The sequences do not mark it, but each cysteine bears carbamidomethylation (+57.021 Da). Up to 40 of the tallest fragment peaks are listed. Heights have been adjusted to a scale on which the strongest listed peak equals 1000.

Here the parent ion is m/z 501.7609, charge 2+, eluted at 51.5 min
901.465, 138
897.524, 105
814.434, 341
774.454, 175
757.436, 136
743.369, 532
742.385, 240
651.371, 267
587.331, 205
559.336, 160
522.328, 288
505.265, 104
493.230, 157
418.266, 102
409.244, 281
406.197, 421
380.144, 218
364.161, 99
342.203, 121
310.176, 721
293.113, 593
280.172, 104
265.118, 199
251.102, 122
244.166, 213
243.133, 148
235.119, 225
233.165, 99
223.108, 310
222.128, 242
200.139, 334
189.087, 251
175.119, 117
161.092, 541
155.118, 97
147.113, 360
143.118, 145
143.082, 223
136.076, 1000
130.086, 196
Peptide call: TSYELVYK - 0.99
Mods: none
Bonds covered: 7 of 7
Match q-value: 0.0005
Protein match: glycerophosphodiester phosphodiesterase (KK1_014947, A0A151SXR3)
Precursor neutral mass: 1001.507 Da
Order not shown by the fragments: none
Peak identities:
* 130.086 = y1-NH3
* 136.076 = Imm-Y
* 147.113 = y1
* 161.092 = a2
* 189.087 = b2
* 223.108 = SY-CO internal
* 243.133 = EL internal
* 251.102 = SY internal
* 265.118 = YE-CO internal
* 293.113 = YE internal
* 310.176 = y2
* 342.203 = ELV internal
* 380.144 = SYE internal
* 406.197 = YEL internal
* 409.244 = y3
* 493.230 = SYEL internal
* 505.265 = YELV internal
* 522.328 = y4
* 651.371 = y5
* 814.434 = y6
* 901.465 = y7

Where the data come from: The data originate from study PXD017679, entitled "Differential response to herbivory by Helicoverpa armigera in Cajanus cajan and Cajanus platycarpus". The sample is from Cajanus cajan. Sample conditions: material: leaf. Digest: trypsin. Run on Q Exactive HF.